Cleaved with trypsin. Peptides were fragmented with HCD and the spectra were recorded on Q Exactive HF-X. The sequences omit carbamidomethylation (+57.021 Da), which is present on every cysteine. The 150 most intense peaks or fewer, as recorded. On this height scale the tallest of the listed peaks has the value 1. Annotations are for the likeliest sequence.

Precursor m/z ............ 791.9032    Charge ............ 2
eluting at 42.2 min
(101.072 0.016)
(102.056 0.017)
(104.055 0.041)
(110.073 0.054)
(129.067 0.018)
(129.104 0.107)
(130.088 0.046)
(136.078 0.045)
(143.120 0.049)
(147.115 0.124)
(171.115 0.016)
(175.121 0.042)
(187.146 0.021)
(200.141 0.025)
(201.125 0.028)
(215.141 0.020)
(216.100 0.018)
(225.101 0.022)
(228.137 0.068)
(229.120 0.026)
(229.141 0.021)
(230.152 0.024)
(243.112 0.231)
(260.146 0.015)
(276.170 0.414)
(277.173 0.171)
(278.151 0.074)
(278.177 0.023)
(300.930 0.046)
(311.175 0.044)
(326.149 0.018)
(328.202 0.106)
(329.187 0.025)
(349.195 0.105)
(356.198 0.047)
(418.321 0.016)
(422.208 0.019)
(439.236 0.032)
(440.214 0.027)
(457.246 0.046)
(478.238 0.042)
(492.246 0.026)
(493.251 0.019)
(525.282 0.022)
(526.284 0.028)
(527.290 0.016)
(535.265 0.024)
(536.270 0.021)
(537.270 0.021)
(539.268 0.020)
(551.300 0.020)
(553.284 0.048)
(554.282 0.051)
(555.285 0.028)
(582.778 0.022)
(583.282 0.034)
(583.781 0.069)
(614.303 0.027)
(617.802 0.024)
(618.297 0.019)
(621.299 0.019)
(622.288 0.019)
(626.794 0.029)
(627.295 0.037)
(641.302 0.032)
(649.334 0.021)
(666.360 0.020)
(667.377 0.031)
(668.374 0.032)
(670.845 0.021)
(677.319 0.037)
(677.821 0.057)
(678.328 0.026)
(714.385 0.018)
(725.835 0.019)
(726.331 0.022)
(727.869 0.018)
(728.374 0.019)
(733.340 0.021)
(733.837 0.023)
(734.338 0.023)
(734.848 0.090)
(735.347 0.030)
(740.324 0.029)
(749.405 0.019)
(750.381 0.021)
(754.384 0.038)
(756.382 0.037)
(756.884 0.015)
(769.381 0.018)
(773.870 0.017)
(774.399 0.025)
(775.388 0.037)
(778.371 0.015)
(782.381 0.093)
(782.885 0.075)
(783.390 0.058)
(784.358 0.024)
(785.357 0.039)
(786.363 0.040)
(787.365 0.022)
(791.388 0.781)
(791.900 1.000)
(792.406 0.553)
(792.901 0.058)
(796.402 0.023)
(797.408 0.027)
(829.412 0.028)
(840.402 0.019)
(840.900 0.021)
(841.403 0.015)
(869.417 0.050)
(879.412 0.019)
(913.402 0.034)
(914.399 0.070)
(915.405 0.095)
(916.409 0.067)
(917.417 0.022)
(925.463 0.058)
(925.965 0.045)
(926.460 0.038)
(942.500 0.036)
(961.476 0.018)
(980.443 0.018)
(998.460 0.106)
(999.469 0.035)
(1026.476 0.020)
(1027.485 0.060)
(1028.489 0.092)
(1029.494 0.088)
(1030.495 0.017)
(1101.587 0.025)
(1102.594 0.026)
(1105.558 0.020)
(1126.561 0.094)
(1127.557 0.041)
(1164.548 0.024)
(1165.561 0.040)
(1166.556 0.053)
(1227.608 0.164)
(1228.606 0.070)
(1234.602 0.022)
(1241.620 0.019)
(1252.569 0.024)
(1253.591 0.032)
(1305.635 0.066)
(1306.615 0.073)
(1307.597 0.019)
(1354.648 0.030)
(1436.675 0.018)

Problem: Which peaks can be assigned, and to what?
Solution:
  147.115 y1+
  278.151 y2+
  349.195 y3+
  478.238 y4+
  641.302 y5+
  754.384 y6+
  869.417 y7+
  998.460 y8+
  1126.561 y9+
  1227.608 y10+
  614.303 y10++
  670.845 y11++
  727.869 y12++
  756.382 y13++
  129.067 b2+
  243.112 b3+
  356.198 b4+
  457.246 b5+
  714.385 b7+
  829.412 b8+
  942.500 b9+
  1105.558 b10+
  553.284 b10++
  1234.602 b11+
  617.802 b11++
  1305.635 b12+
  1436.675 b13+
  129.104 y1-H2O+
  130.088 y1-NH3+
  260.146 y2-H2O+
  980.443 y8-H2O+
  225.101 b3-H2O+
  439.236 b5-H2O+
  440.214 b5-NH3+
  925.463 b9-NH3+
  101.072 a2+
  328.202 a4+
  791.900 precursor++
  311.175 NIT-H2O internal
  329.187 NIT internal
  102.056 E immonium
  104.055 M immonium
  136.078 Y immonium
  728.374 y12++ M+1
  756.884 y13++ M+1
  792.406 precursor++ M+1
  792.901 precursor++ M+2
  926.460 b9-NH3+ M+1
  999.469 y8+ M+1
  1127.557 y9+ M+1
  1228.606 y10+ M+1

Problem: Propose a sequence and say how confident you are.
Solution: AGNITKEDLYEAMK - very strong

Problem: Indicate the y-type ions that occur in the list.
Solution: y1, y2, y3, y4, y5, y6, y7, y8, y9, y10, y11, y12 and y13.

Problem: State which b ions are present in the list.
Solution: b2, b3, b4, b5, b7, b8, b9, b10, b11, b12 and b13.

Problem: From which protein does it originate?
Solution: Foldase protein PrsA (prsA, A0AAW9K647, Carnobacterium maltaromaticum), residues 31 to 44.